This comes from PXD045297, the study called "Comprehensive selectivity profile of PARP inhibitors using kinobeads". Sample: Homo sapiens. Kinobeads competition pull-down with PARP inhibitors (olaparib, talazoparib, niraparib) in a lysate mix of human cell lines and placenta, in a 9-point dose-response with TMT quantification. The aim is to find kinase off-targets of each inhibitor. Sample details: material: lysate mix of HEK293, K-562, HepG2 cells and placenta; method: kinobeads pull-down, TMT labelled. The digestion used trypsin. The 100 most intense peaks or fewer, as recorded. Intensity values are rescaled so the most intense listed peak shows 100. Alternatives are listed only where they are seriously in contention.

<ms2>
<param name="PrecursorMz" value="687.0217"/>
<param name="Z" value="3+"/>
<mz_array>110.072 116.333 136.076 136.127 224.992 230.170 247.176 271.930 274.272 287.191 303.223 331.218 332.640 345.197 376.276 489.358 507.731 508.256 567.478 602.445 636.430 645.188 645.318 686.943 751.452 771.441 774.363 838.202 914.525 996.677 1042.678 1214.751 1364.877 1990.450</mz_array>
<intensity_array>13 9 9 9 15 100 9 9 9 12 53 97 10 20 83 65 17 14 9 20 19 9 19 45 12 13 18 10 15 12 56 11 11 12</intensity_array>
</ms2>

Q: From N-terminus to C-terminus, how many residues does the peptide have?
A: The peptide is 13 residues long.

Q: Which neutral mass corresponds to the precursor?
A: Result 2058.043 Da; calc: (m/z − 1.00728) × 3.

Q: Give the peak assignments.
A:
230.17 cleaved tag
376.28 y1
489.36 y2
345.20 b1
645.32 b3
636.43 y3
774.36 b4
507.73 b7-H2O++
914.53 y5
508.26 b2
110.07 H immonium
751.45 y4
136.08 Y immonium

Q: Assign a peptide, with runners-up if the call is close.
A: [+229.1629]-DYHENGSLYDFLK[+229.1629]
ID confidence: very high, 99%
Could also be: none in contention

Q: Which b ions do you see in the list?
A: b1, b2, b3 and b4.

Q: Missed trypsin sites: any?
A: None present.